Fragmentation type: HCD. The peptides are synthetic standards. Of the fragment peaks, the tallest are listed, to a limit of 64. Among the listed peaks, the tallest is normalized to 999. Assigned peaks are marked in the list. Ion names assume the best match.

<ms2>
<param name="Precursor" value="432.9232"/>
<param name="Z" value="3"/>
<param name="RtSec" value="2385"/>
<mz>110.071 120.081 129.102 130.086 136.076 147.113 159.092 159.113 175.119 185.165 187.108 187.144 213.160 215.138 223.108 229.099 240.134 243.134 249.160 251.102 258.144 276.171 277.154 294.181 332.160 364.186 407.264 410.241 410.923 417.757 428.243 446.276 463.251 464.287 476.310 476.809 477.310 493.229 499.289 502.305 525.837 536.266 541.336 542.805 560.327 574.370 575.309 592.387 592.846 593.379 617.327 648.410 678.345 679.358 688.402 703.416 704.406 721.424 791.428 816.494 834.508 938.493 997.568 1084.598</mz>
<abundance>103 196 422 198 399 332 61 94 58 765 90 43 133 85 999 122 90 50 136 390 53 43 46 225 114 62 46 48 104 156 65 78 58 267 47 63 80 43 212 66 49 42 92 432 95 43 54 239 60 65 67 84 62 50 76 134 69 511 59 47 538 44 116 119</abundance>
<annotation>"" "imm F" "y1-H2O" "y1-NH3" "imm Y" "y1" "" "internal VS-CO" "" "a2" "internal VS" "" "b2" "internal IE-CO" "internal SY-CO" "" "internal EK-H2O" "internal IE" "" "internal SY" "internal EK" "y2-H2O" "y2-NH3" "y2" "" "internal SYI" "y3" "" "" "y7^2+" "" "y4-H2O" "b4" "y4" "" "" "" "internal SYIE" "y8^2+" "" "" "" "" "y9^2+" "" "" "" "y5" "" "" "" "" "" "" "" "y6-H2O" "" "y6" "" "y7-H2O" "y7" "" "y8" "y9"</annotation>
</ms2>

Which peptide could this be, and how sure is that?
IVSYIEKGLFK
Confidence: 99%